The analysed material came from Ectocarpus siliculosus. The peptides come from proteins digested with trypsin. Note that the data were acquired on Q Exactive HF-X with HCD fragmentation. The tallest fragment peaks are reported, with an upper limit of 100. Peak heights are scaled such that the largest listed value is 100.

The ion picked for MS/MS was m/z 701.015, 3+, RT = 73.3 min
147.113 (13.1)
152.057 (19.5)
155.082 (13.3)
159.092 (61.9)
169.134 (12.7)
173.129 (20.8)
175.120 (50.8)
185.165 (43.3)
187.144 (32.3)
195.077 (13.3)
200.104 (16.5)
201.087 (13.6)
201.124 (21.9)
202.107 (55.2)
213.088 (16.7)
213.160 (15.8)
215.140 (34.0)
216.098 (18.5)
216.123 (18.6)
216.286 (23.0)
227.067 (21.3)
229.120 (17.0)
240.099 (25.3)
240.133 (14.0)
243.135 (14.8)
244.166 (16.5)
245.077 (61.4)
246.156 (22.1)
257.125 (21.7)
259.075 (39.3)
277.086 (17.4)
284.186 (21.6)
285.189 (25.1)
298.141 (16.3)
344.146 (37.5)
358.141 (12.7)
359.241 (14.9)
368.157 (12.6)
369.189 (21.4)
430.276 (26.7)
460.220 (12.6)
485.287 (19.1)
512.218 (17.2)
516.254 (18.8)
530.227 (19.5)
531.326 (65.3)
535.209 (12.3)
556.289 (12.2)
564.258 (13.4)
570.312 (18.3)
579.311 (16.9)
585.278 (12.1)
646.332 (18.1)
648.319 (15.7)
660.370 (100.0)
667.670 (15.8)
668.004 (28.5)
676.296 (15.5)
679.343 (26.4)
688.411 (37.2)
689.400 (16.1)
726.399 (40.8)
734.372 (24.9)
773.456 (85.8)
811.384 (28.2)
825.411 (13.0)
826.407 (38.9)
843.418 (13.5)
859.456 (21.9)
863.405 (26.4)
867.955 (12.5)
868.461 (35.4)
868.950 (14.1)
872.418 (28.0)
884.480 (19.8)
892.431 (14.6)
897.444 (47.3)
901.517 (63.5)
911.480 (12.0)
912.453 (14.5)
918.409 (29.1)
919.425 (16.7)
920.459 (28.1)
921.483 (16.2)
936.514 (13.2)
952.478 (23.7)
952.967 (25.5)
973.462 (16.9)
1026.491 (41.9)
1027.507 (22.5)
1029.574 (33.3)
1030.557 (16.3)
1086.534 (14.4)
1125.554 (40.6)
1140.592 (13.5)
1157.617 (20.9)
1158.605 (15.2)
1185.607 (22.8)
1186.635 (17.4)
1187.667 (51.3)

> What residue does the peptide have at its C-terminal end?
It is arginine (R).

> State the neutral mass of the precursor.
2100.023 Da, found by subtracting 1.00728 from the m/z and multiplying the difference by 3.

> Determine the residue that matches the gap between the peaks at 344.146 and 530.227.
Peak-to-peak difference 186.081; matches tryptophan (W), residue mass 186.079.

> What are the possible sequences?
EDVWSQAQQQQLETALAR
Est. probability: 99%
Alternative assignments: n/a

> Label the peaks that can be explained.
- 159.092: imm(W)
- 175.120: y1
- 227.067: b2-H2O
- 245.077: b2
- 246.156: y2
- 344.146: b3
- 359.241: y3
- 430.276: y4
- 512.218: b4-H2O
- 530.227: b4
- 531.326: y5
- 570.312: y10-H2O 2+
- 579.311: y10 2+
- 660.370: y6
- 734.372: y13-NH3 2+
- 773.456: y7
- 884.480: y8-NH3
- 901.517: y8
- 1029.574: y9
- 1140.592: y10-NH3
- 1157.617: y10

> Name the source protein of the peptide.
Heat shock protein 40 (Hsp40, D7FN52), residues 552 to 569.

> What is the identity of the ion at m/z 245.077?
At m/z 245.077: b2, corresponding to the first 2 residues (ED), charge 1+.

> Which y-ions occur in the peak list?
y1, y2, y3, y4, y5, y6, y7, y8, y9 and y10.

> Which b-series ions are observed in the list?
b2, b3 and b4.